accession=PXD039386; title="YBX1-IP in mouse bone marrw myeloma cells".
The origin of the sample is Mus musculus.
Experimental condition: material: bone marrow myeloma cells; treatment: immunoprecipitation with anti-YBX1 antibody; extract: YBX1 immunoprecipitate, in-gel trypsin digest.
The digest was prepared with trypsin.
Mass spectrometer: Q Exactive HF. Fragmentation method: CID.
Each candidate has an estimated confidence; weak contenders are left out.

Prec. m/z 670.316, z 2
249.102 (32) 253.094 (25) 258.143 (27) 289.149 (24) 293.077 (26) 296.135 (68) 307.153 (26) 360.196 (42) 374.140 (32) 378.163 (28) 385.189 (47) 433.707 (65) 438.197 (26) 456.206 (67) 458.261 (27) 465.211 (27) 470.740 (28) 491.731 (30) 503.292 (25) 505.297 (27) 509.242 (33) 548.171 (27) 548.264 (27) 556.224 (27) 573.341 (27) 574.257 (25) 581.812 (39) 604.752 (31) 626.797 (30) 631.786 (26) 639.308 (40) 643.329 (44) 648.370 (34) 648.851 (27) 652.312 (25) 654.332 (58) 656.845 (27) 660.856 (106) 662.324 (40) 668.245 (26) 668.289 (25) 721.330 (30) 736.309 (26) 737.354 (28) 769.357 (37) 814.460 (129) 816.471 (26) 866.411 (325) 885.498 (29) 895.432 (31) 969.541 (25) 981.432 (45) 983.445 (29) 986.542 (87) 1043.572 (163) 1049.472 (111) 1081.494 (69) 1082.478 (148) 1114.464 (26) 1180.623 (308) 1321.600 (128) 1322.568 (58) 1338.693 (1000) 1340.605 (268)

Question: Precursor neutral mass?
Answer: A neutral mass of 1338.617 Da follows from (m/z − 1.00728) × 2.

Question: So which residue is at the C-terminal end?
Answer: It is arginine (R).

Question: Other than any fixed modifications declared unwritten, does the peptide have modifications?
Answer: No, none.

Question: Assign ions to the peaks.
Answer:
y6+ 654.332
y7+ 769.357
y7++ 385.189
y8+ 866.411
y8++ 433.707
y9+ 981.432
y10+ 1082.478
y12++ 626.797
b3+ 258.143
b5-H2O+ 456.206
b7-H2O+ 668.289
b12-H2O++ 574.257

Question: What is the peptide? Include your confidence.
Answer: SAVTDPDLGHDGR [almost certain]